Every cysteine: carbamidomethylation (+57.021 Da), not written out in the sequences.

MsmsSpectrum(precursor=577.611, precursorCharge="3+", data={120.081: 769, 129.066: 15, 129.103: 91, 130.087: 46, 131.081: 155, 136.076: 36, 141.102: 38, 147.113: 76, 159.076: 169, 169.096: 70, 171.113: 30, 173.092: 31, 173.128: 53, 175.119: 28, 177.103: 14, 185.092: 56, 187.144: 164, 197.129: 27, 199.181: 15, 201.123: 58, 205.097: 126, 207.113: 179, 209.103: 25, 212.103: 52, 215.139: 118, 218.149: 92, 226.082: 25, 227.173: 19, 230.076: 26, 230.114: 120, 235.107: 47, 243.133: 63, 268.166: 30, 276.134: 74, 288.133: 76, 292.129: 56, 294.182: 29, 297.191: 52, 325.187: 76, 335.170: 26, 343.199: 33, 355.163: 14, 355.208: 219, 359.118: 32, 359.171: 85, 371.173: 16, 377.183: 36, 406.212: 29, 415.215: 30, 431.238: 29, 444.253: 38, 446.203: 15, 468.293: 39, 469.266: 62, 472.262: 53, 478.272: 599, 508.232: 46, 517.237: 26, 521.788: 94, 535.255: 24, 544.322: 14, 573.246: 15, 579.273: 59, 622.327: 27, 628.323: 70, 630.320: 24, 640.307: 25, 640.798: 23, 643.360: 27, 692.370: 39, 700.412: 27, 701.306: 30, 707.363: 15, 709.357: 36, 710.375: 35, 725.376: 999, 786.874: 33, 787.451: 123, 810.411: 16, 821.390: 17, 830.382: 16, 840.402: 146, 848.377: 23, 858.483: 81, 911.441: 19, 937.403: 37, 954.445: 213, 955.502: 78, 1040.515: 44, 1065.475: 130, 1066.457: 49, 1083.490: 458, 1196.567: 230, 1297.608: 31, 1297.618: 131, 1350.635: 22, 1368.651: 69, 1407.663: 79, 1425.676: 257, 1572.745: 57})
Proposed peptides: {"ASFGATIENDPCIHAK": "confident, 99%"}
Molecular formula: C74H115N21O25S
Calculated mass: 1729.8094 Da
Intensity explained: 73%
Bond coverage: 14 of 15
Precursor neutral mass: 1729.811 Da
Order taken from the database: A1-S2
Annotated peaks:
mz,ion
147.113,y1
218.149,y2
355.208,y3
468.293,y4
628.323,y5
725.376,y6
840.402,y7
954.445,y8
1083.490,y9
1196.567,y10
1297.618,y11
1368.651,y12
1425.676,y13
1572.745,y14
786.874,y14^2
159.076,b2
535.255,b6
129.103,y1-H2O
130.087,y1-NH3
201.123,y2-NH3
1065.475,y9-H2O
1066.457,y9-NH3
640.307,y11-H2O^2
640.798,y11-NH3^2
1350.635,y12-H2O
1407.663,y13-H2O
821.390,y15-H2O^2
288.133,b3-H2O
517.237,b6-H2O
630.320,b7-H2O
131.081,a2
129.066,internal-GA
173.092,internal-AT
177.103,internal-FG-CO
187.144,internal-TI-CO
197.129,internal-TI-H2O
205.097,internal-FG
207.113,internal-SF-CO
209.103,internal-HA
212.103,internal-GAT-H2O
215.139,internal-TI
230.076,internal-ND
230.114,internal-GAT
235.107,internal-SF
243.133,internal-IE
276.134,internal-FGA
292.129,internal-SFG
343.199,internal-GATI
359.118,internal-END
371.173,internal-PCI
377.183,internal-FGAT
415.215,internal-ATIE
508.232,internal-PCIH
579.273,internal-PCIHA
120.081,imm. F

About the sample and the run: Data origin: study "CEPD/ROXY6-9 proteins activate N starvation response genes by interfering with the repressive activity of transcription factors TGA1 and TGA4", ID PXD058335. This sample is of Arabidopsis thaliana origin. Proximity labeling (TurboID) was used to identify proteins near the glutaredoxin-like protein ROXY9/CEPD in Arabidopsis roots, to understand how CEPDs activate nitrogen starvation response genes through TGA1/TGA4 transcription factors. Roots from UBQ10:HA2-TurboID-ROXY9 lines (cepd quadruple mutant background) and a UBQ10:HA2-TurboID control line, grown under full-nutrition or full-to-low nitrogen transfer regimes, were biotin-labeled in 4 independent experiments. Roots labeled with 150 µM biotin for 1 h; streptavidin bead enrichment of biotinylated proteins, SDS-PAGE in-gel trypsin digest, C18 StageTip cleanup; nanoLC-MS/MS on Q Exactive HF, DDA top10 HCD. Experimental condition: strain: Col-0; material: root; treatment: biotin 150 µM, 1 h; extract: streptavidin pull-down of biotinylated proteins. The proteins had been digested by trypsin. The peptides were measured on Q Exactive HF. The software merged each recognised isotope cluster into one peak at charge 1.